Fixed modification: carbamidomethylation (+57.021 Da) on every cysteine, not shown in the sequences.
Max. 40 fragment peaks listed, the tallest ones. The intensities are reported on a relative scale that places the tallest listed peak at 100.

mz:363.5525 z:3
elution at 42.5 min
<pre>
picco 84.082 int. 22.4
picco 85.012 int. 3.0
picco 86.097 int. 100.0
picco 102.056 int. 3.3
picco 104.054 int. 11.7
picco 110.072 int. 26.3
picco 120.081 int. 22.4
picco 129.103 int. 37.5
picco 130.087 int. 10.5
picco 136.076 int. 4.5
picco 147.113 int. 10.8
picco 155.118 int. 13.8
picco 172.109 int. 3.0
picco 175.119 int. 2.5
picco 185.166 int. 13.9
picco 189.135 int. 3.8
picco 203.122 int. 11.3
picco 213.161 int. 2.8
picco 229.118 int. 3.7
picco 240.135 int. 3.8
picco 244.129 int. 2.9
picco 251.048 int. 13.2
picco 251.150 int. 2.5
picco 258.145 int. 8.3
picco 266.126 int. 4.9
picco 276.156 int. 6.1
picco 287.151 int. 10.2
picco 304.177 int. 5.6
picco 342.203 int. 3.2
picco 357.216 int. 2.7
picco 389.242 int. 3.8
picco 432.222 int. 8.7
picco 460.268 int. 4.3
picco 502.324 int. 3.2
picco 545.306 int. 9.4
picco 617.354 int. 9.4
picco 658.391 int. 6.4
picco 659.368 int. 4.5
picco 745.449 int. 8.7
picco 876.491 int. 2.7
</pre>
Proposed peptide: IVMKDLIEK (99%)
Elemental formula: C49H89N11O14S; Theoretical neutral mass: 1087.6311 Da; Share of listed intensity explained: 62%; Organism: Kuenenia stuttgartiensis; Measured neutral mass: 1087.636 Da; Residues whose order the peaks leave open: I1-V2
Peak annotations:
<pre>
picco 84.082 int. 22.4 [immonium K-NH3]
picco 85.012 int. 3.0 [unknown]
picco 86.097 int. 100.0 [immonium L/I]
picco 102.056 int. 3.3 [immonium E]
picco 104.054 int. 11.7 [immonium M]
picco 110.072 int. 26.3 [unknown]
picco 120.081 int. 22.4 [unknown]
picco 129.103 int. 37.5 [y_1-H2O]
picco 130.087 int. 10.5 [y_1-NH3]
picco 136.076 int. 4.5 [unknown]
picco 147.113 int. 10.8 [y_1]
picco 155.118 int. 13.8 [unknown]
picco 172.109 int. 3.0 [unknown]
picco 175.119 int. 2.5 [unknown]
picco 185.166 int. 13.9 [a_2]
picco 189.135 int. 3.8 [unknown]
picco 203.122 int. 11.3 [unknown]
picco 213.161 int. 2.8 [b_2]
picco 229.118 int. 3.7 [internal-DL]
picco 240.135 int. 3.8 [unknown]
picco 244.129 int. 2.9 [internal-KD]
picco 251.048 int. 13.2 [unknown]
picco 251.150 int. 2.5 [unknown]
picco 258.145 int. 8.3 [y_2-H2O]
picco 266.126 int. 4.9 [unknown]
picco 276.156 int. 6.1 [y_2]
picco 287.151 int. 10.2 [unknown]
picco 304.177 int. 5.6 [unknown]
picco 342.203 int. 3.2 [internal-DLI]
picco 357.216 int. 2.7 [internal-KDL]
picco 389.242 int. 3.8 [y_3]
picco 432.222 int. 8.7 [unknown]
picco 460.268 int. 4.3 [unknown]
picco 502.324 int. 3.2 [y_4]
picco 545.306 int. 9.4 [unknown]
picco 617.354 int. 9.4 [y_5]
picco 658.391 int. 6.4 [unknown]
picco 659.368 int. 4.5 [unknown]
picco 745.449 int. 8.7 [y_6]
picco 876.491 int. 2.7 [y_7]
</pre>

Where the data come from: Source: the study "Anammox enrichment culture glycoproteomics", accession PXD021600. Species listed for the study: Candidatus Kuenenia stuttgartensis and Candidatus Brocadia sapporoensis. Experimental condition: material: enrichment culture biomass. The peptides come from proteins digested with trypsin. Instrument used: Q Exactive. Fragmentation used: HCD.